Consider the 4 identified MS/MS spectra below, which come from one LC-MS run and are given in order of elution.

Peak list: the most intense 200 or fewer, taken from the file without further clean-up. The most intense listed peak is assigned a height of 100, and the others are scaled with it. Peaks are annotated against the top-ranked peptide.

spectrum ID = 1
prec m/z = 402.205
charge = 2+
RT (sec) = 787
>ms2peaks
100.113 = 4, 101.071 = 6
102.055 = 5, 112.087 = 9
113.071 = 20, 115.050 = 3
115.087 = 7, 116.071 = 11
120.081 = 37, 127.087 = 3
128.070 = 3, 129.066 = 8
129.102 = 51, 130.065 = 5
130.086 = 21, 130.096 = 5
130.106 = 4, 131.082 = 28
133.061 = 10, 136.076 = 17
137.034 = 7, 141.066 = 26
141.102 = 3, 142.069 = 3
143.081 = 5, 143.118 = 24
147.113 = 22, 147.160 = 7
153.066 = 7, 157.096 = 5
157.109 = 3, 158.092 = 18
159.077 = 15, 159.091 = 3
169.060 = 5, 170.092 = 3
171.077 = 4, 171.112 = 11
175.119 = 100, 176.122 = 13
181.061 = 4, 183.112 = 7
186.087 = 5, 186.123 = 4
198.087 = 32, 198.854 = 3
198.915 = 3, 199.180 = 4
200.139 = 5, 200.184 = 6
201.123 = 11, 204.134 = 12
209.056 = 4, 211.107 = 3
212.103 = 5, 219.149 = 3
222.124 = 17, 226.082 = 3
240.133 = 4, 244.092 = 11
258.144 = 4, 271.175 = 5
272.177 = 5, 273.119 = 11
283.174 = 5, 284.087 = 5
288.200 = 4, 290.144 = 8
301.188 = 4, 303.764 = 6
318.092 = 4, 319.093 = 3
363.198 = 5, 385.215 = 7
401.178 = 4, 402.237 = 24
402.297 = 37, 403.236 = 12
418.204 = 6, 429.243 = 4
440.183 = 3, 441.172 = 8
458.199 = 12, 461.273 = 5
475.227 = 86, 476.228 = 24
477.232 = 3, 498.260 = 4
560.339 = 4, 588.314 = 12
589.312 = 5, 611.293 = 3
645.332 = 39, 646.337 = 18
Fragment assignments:
* 175.12 = y1 +R
* 290.14 = y2 +D
* 418.20 = y3 +Q
* 475.23 = y4 +G
* 588.31 = y5 +L
* 645.33 = y6 +G
* 159.08 = b2 +GT
* 157.11 = y1-H2O
* 158.09 = y1-NH3
* 273.12 = y2-NH3
* 458.20 = y4-NH3
* 141.07 = b2-H2O
* 198.09 = b3-H2O
* 131.08 = a2
* 143.12 = GL-CO internal
* 171.11 = GL internal
* 186.09 = GQ internal
* 244.09 = QD internal
* 101.07 = imm Q
* 112.09 = imm R-NH3
* 142.07 = b2-H2O 13C
* 176.12 = y1 13C
* 476.23 = y4 13C
* 477.23 = y4 13C2
* 589.31 = y5 13C
* 646.34 = y6 13C
Leading candidate: GTGLGQDR
Estimated confidence: very strong
Molecular formula: C31H54N12O13; Intensity explained: 49%; Bonds covered: 6 of 7; Neutral mass: 802.395 Da; Stretches of unproven order: G1-T2

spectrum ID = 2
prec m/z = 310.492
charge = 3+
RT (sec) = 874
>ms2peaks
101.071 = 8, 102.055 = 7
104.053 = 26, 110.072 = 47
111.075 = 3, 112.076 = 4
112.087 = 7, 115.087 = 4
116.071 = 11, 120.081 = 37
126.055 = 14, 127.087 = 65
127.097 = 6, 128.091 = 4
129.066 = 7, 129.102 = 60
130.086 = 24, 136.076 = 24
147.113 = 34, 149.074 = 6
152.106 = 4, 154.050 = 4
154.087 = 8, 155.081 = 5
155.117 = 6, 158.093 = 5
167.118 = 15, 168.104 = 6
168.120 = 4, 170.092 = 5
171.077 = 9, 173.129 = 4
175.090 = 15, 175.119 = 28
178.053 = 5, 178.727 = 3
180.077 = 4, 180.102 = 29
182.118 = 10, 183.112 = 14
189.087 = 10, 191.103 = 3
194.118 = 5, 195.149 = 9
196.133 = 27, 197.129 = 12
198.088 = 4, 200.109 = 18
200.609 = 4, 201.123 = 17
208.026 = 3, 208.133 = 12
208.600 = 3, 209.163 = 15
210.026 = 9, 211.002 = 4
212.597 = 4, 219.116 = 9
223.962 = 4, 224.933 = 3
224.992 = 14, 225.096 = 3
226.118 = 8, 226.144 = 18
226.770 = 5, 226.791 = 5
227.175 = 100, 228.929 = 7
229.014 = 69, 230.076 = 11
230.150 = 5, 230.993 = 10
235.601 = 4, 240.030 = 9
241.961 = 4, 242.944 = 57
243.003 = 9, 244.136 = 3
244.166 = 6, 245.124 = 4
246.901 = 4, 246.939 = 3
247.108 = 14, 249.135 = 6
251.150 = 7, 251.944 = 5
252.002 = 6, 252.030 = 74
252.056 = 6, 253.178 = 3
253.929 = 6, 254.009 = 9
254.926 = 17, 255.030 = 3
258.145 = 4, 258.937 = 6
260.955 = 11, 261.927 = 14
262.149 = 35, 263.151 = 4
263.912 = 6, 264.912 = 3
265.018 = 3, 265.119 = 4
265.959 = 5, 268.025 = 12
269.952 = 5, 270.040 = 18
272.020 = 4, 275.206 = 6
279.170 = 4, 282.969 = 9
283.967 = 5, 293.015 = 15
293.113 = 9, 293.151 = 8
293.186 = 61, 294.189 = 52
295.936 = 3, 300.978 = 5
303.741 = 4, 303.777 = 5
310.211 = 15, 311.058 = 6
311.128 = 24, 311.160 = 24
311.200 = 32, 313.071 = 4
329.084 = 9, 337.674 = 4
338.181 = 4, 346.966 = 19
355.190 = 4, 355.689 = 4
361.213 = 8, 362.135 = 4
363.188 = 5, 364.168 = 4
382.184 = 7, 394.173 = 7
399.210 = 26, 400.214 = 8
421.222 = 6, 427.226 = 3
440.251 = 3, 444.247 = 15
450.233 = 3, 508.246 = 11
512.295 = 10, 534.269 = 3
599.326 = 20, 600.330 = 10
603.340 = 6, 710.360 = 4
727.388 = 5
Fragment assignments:
* 175.12 = y1 +R
* 262.15 = y2 +S
* 399.21 = y3 +H
* 200.11 = y3++
* 512.30 = y4 +L
* 599.33 = y5 +S
* 727.39 = y6 +Q
* 158.09 = y1-NH3
* 245.12 = y2-NH3
* 382.18 = y3-NH3
* 191.10 = y3-H2O++
* 710.36 = y6-NH3
* 355.19 = y6-H2O++
* 175.09 = a2
* 101.07 = imm Q
* 104.05 = imm M
* 110.07 = imm H
* 112.09 = imm R-NH3
* 111.08 = imm H 13C
* 200.61 = y3++ 13C
* 263.15 = y2 13C
* 355.69 = y6-H2O++ 13C
* 400.21 = y3 13C
* 600.33 = y5 13C
Leading candidate: AMQSLHSR
Estimated confidence: very strong
Molecular formula: C37H64N14O12S; Intensity explained: 16%; Bonds covered: 6 of 7; Neutral mass: 928.454 Da; Stretches of unproven order: A1-M2

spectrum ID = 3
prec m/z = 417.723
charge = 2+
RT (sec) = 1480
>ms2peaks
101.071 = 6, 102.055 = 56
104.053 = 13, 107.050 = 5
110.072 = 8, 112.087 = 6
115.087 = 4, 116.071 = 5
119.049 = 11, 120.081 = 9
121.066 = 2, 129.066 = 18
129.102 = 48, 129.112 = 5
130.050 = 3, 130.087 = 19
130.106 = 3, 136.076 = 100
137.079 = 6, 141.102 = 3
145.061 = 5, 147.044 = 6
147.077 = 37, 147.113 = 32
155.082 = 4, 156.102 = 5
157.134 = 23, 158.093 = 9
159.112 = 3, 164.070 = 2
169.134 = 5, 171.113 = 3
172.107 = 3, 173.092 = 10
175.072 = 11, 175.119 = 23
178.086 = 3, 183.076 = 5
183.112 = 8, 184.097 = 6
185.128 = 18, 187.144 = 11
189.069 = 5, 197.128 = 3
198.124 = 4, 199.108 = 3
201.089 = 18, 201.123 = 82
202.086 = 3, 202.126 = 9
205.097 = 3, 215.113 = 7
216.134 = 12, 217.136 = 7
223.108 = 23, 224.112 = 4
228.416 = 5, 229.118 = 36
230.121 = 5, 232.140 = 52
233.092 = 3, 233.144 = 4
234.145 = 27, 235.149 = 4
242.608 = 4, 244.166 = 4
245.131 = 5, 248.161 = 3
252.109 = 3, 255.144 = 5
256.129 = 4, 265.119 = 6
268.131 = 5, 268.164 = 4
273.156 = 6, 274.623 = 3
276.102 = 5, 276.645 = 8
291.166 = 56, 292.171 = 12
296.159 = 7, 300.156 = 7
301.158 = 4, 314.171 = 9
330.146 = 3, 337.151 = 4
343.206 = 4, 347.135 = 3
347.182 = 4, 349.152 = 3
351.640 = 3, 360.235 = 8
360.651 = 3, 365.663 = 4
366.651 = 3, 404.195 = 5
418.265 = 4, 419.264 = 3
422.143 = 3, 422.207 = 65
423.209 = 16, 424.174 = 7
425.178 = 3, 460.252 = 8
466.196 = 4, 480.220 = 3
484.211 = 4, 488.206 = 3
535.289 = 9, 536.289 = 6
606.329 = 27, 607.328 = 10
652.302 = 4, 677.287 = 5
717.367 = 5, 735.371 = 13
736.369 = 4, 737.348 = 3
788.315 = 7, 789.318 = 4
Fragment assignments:
* 147.11 = y1 +K
* 234.15 = y2 +S
* 291.17 = y3 +G
* 422.21 = y4 +M
* 535.29 = y5 +I
* 606.33 = y6 +A
* 735.37 = y7 +E
* 229.12 = b2 +VE
* 300.16 = b3 +A
* 129.10 = y1-H2O
* 130.09 = y1-NH3
* 216.13 = y2-H2O
* 273.16 = y3-H2O
* 404.20 = y4-H2O
* 201.12 = a2
* 276.10 = MGS internal
* 296.16 = EAI-H2O internal
* 314.17 = EAI internal
* 102.06 = imm E
* 104.05 = imm M
* 202.13 = a2 13C
* 230.12 = b2 13C
* 235.15 = y2 13C
* 292.17 = y3 13C
* 423.21 = y4 13C
* 536.29 = y5 13C
* 607.33 = y6 13C
* 736.37 = y7 13C
Leading candidate: VEAIMGSK
Estimated confidence: very strong
Molecular formula: C35H63N9O12S; Intensity explained: 46%; Bonds covered: 7 of 7; Neutral mass: 833.431 Da; Stretches of unproven order: none

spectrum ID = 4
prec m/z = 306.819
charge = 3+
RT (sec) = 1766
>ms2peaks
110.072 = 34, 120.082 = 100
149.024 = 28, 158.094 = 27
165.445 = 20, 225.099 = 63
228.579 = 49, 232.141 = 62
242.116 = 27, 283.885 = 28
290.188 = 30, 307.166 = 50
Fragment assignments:
* 232.14 = y2 +GR
* 225.10 = b2 +SH
* 158.09 = y1-NH3
* 110.07 = imm H
* 120.08 = imm F
Leading candidate: SHLSDFGR
Estimated confidence: strong
Molecular formula: C39H59N13O13; Intensity explained: 55%; Bonds covered: 2 of 7; Neutral mass: 917.435 Da; Stretches of unproven order: S1-H2, L3-F6, G7-R8

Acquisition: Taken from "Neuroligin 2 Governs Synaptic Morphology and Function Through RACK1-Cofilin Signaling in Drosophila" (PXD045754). The specimen is from Drosophila melanogaster. Sample details: extract: affinity pull-down. Peptides were produced with trypsin as the protease. The instrument was Q Exactive, and the fragmentation method was HCD.